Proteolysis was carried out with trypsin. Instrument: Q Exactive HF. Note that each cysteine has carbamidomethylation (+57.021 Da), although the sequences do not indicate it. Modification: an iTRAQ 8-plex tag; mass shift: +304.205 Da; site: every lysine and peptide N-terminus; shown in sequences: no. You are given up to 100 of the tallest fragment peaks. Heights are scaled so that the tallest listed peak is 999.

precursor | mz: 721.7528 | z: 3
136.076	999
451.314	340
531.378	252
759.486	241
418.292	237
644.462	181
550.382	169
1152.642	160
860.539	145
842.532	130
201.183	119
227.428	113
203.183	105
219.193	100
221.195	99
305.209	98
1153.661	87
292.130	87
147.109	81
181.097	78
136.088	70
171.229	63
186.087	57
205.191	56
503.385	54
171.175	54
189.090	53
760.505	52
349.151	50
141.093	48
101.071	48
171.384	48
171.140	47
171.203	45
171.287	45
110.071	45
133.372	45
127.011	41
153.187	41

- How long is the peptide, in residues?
  13 residues in total.

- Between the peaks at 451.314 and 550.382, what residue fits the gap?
  The step is 99.068; valine (V) has residue mass 99.068 and matches it.

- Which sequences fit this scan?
  LLLDTYEYQGLVK
Confidence in the match: 0.99

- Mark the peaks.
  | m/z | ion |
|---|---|
| 451.314 | y1 |
| 550.382 | y2 |
| 418.292 | b1 |
| 531.378 | b2 |
| 644.462 | b3 |
| 759.486 | b4 |
| 860.539 | b5 |
| 1152.642 | b7 |
| 842.532 | b5-H2O |
| 503.385 | a2 |
| 186.087 | internal QG |
| 292.130 | internal YQ |
| 349.151 | internal YQG |
| 101.071 | immonium Q |
| 136.076 | immonium Y |
| 305.209 | intact tag |